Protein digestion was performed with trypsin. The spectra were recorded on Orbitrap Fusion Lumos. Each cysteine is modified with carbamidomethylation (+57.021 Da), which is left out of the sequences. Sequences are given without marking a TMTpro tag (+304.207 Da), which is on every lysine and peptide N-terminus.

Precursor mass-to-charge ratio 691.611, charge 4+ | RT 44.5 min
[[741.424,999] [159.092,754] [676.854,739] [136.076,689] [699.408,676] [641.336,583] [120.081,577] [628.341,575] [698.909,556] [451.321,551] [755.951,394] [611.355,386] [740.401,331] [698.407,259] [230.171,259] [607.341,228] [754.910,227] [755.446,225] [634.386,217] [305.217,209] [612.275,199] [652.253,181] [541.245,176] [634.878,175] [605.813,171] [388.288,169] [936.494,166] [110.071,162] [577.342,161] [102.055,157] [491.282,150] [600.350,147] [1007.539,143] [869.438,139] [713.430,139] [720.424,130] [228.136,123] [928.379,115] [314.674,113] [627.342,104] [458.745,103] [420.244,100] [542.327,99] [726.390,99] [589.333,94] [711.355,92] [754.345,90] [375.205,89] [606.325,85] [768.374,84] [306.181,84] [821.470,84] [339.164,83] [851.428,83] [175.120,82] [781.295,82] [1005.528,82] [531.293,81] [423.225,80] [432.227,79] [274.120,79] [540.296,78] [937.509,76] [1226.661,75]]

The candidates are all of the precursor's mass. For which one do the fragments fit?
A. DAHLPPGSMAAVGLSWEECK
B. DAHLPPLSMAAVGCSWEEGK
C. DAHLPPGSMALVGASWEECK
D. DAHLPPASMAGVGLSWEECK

A; DAHLPPGSMAAVGLSWEECK. b and y ions matched: 15 for A, 6 for B, 13 for C and 13 for D.

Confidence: 99%
Identified fragments:
m/z 102.055: imm(E)
m/z 110.071: imm(H)
m/z 159.092: imm(W)
m/z 228.136: int(AVG)
m/z 274.120: int(SW)
m/z 305.217: whole tag
m/z 306.181: y2 2+
m/z 314.674: b3 2+
m/z 420.244: b1
m/z 451.321: y1
m/z 491.282: b2
m/z 531.293: b8-H2O 2+
m/z 540.296: b8 2+
m/z 541.245: int(PPGSMA)
m/z 600.350: a3
m/z 605.813: b9 2+
m/z 611.355: y2
m/z 628.341: b3
m/z 641.336: b10 2+
m/z 676.854: b11 2+
m/z 713.430: a4
m/z 726.390: b12 2+
m/z 740.401: y3
m/z 741.424: b4
m/z 851.428: y4-H2O
m/z 869.438: y4